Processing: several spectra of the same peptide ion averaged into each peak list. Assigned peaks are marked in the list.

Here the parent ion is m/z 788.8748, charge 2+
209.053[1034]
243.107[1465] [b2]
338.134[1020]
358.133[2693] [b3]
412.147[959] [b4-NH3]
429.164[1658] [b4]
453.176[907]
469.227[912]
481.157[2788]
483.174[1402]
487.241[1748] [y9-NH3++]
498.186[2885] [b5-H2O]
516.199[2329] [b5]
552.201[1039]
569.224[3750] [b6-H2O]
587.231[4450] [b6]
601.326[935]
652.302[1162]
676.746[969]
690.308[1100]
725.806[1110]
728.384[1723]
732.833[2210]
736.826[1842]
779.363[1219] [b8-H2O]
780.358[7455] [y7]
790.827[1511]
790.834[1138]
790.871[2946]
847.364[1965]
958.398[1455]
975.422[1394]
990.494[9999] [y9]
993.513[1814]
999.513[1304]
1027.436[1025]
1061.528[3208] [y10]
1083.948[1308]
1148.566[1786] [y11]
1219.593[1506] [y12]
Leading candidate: NQDASAPLPAC[Carbamidomethyl]AFSK (highly likely, 90%)
PTMs: carbamidomethylation on C11; Elemental formula: C67H105N19O23S; Bond coverage: 6 of 14

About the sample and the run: Species of origin: Zea mays. Fragmentation was done with CID.